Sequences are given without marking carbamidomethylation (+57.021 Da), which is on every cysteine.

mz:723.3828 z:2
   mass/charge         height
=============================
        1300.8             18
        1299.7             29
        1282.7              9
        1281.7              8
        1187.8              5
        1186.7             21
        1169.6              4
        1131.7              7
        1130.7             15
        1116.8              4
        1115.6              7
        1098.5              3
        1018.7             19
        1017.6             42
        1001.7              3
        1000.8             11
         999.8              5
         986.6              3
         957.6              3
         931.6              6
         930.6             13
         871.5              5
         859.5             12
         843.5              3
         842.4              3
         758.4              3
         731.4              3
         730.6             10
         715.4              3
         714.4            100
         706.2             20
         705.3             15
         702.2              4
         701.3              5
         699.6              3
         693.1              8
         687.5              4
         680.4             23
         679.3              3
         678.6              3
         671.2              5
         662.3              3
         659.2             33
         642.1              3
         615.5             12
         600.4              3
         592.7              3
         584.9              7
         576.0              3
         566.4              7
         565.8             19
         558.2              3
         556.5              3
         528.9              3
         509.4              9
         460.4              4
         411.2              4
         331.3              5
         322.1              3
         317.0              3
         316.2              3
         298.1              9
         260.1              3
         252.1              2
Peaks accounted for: 298.1: b3-H2O+, 316.2: b3+, 331.3: y3+, 411.2: b4-H2O+, 460.4: y4+, 509.4: y9++, 565.8: y10++, 615.5: y11++, 659.2: y12++, 714.4: p-H2O++, 730.6: y6+, 731.4: y6+ isotope, 842.4: y7-NH3+, 859.5: y7+, 930.6: y8+, 931.6: y8+ isotope, 986.6: b9+, 1017.6: y9+, 1018.7: y9+ isotope, 1098.5: b10-NH3+, 1115.6: b10+, 1116.8: b10+ isotope, 1130.7: y10+, 1131.7: y10+ isotope, 1169.6: b11-NH3+, 1186.7: b11+, 1187.8: b11+ isotope, 1281.7: b12-H2O+, 1282.7: b12-NH3+, 1299.7: b12+, 1300.8: b12+ isotope
Possible identities: {"ESVISAENREAIK": "firm, 99%"}
PTMs: none
Calculated monoisotopic mass: 1444.7522 Da
Precursor error: -0.8 ppm
Explained intensity: 71%
Bonds covered: 11 of 12
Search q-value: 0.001
Neutral mass: 1444.751 Da
Residues whose order the peaks leave open: N8-R9

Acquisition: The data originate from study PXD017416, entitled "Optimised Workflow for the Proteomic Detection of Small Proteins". Source organism: Bacillus subtilis subsp. subtilis str. 168. Cells sonicated; optional small-protein enrichment on 8.5 nm pore styrene-divinylbenzene resin; TCEP/iodoacetamide; digestion with trypsin, Lys-C or Arg-C (RapiGest in main experiment); C18 tips; nanoLC C18 20 cm; top20 CID on Orbitrap Elite or top10 HCD on Q Exactive. Experimental condition: strain: 168 trp+; material: cells; extract: Lys-C digest; method: LTQ Orbitrap Elite, CID. Protease for the digest: trypsin. Fragmentation mode: CID. The fragment scans are low resolution (about ±0.5 m/z).